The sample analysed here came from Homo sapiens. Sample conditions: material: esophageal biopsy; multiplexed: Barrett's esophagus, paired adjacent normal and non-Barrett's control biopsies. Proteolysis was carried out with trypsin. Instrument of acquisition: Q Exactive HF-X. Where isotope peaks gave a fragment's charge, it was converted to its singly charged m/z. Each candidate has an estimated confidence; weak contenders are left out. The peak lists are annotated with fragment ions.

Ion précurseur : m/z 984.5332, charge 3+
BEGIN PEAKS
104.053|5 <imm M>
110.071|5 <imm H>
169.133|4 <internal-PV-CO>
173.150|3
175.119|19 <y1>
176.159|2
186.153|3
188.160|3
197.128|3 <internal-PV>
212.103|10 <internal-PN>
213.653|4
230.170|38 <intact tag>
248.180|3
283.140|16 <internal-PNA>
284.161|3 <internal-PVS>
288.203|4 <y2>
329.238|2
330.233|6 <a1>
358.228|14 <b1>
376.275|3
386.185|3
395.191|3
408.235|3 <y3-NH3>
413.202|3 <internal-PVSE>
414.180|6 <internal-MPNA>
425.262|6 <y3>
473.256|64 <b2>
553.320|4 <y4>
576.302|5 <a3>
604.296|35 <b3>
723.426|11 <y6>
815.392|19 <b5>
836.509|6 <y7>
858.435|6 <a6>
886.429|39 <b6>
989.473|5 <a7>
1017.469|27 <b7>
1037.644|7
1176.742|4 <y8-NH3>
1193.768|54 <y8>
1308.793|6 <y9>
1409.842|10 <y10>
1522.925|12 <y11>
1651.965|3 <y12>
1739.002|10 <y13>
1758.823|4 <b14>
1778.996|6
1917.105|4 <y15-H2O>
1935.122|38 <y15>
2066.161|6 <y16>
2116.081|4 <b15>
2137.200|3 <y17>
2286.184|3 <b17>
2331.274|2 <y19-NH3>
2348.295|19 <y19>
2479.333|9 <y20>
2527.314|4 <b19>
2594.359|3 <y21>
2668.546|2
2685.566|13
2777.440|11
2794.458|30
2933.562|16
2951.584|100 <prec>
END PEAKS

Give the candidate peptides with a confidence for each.
[+229.1629]-QDMPNAMPVSELTDK[+229.1629]LGLQHLR
P(correct): 99%

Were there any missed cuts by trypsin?
1: after K15.

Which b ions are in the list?
b1, b2, b3, b5, b6, b7, b14, b15, b17 and b19.

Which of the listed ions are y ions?
y1, y2, y3, y4, y6, y7, y8, y9, y10, y11, y12, y13, y15, y16, y17, y19, y20 and y21.